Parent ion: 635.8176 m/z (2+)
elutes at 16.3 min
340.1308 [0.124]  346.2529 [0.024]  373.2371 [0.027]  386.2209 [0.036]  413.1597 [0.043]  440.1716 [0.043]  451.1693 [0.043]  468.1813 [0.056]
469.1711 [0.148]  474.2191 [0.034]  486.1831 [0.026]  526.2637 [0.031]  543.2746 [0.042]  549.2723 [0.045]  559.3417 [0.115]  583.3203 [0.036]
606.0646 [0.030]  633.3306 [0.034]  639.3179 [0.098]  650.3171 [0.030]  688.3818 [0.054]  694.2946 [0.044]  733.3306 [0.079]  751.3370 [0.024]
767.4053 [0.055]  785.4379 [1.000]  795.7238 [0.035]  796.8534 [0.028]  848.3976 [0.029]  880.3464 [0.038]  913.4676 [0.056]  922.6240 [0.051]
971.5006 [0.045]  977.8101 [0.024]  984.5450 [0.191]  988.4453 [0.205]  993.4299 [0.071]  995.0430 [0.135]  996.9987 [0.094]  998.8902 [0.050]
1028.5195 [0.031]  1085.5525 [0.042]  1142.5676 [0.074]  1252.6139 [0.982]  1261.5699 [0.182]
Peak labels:
559.3417,y5
688.3818,y6
785.4379,y7
971.5006,y9
1028.5195,y10
1085.5525,y11
543.2746,y11^2
1142.5676,y12
468.1813,b6-18
469.1711,b6-17
880.3464,b10-18
993.4299,b11-18
Assignment: QGGGGEPEGELLK - 0.99
Molecular formula: C53H87N15O21
Monoisotopic mass: 1269.6201 Da
Mass error: +0.4 ppm
Matched intensity: 37%
Bond coverage: 7 of 12
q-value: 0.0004
Stretches of unproven order: G5-E6, G9-K13

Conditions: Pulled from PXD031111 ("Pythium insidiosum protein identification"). The sample originates from Pythium sp. PV So7. Sample conditions: strain: Pi-S; material: cell-free culture filtrate; medium: Sabouraud dextrose broth; time: 7 days; treatment: 37 °C (body temperature). The proteins were cleaved with trypsin. Analysis was carried out on Bruker Daltonics micrOTOF series.